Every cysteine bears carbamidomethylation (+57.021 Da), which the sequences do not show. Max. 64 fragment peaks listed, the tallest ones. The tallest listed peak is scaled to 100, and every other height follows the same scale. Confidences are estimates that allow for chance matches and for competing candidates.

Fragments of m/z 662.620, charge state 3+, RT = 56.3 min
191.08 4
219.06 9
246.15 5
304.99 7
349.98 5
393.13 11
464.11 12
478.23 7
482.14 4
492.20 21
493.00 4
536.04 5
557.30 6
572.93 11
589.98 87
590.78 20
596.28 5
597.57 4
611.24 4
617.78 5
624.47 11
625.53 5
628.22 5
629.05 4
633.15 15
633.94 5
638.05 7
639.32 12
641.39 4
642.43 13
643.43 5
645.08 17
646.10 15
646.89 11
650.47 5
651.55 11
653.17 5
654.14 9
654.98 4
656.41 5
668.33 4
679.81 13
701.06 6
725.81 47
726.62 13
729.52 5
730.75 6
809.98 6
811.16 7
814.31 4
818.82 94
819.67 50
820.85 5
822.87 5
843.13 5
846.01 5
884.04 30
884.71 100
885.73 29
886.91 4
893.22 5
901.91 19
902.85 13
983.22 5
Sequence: AFMWDSGSTVGEFDGHSR
Assignment confidence: highly likely, 90%
Formula: C86H120N24O29S; Matched intensity: 45%; Backbone bonds with an ion: 7 of 17
Explained peaks:
m/z 191.08: a2
m/z 219.06: b2
m/z 492.20: b9 2+
m/z 589.98: y16 3+
m/z 596.28: y11 2+
m/z 633.15: b5-H2O or y17-H2O 3+
m/z 639.32: y17 3+
m/z 668.33: y13 2+
m/z 725.81: y14 2+
m/z 818.82: y15 2+
m/z 884.71: y16 2+

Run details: Protein cleavage by trypsin. Fragmented by CID. MS2 resolution: low (0.5 m/z tolerance).